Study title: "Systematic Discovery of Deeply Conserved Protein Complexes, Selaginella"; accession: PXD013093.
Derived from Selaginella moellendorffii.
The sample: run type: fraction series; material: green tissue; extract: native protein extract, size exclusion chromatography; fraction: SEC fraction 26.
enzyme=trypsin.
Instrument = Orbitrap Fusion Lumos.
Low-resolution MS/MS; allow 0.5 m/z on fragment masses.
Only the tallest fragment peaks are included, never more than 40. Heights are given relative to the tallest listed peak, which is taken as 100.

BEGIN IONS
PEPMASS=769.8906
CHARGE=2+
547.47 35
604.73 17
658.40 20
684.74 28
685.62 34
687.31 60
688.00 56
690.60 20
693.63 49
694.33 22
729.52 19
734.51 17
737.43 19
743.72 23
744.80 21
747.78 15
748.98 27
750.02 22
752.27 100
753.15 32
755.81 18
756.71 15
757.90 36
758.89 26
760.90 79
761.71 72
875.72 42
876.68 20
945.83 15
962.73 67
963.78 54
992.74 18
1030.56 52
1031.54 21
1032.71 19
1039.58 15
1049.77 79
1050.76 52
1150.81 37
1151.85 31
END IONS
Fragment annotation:
- 547.47: y5
- 760.90: parent-H2O²⁺
- 875.72: y8
- 876.68: y8 13C
- 962.73: y9
- 992.74: b9
- 1049.77: y10
- 1050.76: y10 13C
- 1150.81: y11
- 1151.85: y11 13C
Assignment: LGW(+31.99)TSSTNLSEALK [40%] or none of these [60%]
Precursor neutral mass: 1537.767 Da